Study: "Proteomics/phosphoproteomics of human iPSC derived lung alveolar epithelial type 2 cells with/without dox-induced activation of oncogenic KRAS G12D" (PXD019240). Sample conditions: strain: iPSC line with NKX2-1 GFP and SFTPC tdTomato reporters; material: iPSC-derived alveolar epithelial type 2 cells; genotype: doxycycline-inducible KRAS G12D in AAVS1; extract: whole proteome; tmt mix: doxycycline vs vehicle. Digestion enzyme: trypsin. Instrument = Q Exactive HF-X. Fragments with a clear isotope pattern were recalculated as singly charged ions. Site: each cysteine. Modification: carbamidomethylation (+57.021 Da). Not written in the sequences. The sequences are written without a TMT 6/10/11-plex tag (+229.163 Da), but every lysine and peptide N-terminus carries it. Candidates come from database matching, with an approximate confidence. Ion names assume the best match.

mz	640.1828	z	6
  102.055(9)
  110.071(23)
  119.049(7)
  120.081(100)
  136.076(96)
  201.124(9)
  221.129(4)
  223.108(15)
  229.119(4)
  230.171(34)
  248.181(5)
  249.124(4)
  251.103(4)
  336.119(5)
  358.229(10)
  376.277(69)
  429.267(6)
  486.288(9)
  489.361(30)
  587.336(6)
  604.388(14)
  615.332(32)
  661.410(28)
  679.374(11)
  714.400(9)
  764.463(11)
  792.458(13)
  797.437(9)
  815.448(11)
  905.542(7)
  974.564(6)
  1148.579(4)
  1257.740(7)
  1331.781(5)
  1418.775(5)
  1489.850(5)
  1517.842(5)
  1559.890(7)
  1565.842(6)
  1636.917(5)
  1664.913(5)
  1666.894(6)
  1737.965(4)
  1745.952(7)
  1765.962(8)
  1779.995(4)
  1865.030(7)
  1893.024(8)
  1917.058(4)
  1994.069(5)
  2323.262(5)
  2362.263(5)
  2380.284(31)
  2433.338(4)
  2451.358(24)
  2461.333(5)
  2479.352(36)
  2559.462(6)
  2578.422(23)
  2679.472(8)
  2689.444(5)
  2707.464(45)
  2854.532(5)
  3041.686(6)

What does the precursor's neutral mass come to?
3835.053 Da = 6 × (m/z − 1.00728).

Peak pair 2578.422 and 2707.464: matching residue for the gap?
Gap 129.042: glutamate (E), residue mass 129.043.

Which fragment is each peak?
376.277 y1 +K
489.361 y2 +L
604.388 y3 +D
661.410 y4 +G
358.229 b1 +Q
429.267 b2 +A
486.288 b3 +G
615.332 b4 +E
714.400 b5 +V
815.448 b6 +T
1148.579 b9 +FAD
2323.262 b17
2380.284 b18 +G
2479.352 b19 +V
2578.422 b20 +V
2707.464 b21 +E
2854.532 b22 +F
1666.894 y26-H2O++
797.437 b6-H2O
2362.263 b18-H2O
2461.333 b19-H2O
2689.444 b21-H2O
1418.775 b22-H2O++
587.336 a4
2451.358 a19
2679.472 a21
201.124 int VT
221.129 int TF-CO
223.108 int SY-CO
229.119 int EV
249.124 int TF
251.103 int SY
336.119 int YGD
102.055 imm. E
110.071 imm. H
120.081 imm. F
136.076 imm. Y
230.171 whole tag

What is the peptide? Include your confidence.
QAGEVTFADAHRPKLNEGVVEFASYGDLK
Match probability: 99%